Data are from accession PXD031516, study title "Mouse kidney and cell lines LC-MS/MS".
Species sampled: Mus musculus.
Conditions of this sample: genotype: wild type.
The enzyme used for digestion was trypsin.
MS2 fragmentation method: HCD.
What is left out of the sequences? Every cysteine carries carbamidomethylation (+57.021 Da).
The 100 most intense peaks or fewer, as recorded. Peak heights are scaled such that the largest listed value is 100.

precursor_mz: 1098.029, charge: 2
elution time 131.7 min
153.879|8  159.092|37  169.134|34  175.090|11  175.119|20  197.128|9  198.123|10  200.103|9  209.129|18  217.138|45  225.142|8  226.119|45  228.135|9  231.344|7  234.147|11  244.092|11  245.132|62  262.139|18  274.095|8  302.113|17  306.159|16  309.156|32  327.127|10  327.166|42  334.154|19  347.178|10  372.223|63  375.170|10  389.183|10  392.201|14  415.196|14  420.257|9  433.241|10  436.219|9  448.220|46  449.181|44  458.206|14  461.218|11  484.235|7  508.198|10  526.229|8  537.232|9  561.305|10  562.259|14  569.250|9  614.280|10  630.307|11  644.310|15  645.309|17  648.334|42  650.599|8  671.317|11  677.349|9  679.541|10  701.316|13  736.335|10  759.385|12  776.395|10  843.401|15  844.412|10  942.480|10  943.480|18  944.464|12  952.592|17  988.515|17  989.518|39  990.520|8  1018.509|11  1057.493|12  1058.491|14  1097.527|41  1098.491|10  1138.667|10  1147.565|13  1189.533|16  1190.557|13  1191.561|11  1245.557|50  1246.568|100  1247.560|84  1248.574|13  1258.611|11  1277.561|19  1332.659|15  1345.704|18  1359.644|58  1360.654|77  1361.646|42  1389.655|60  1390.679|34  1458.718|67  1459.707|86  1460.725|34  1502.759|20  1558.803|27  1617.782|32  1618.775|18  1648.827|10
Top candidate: LMFWDLGGQEELQSLWDK
ID confidence: 0.99
Theoretical neutral mass: 2194.0405 Da; Share of listed intensity explained: 24%; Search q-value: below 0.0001; Measured neutral mass: 2194.043 Da
Explained peaks:
W immonium: 159.092
a2: 217.138
internal LGG: 228.135
b2: 245.132
y2: 262.139
b3: 392.201
internal WDL: 415.196
y3: 448.220
internal FWD: 449.181
y4: 561.305
y5: 648.334
y6: 776.395
y8: 1018.509
y9: 1147.565
y10-NH3: 1258.611
y11: 1332.659
y12: 1389.655
y13: 1502.759
y14: 1617.782
y14 isotope: 1618.775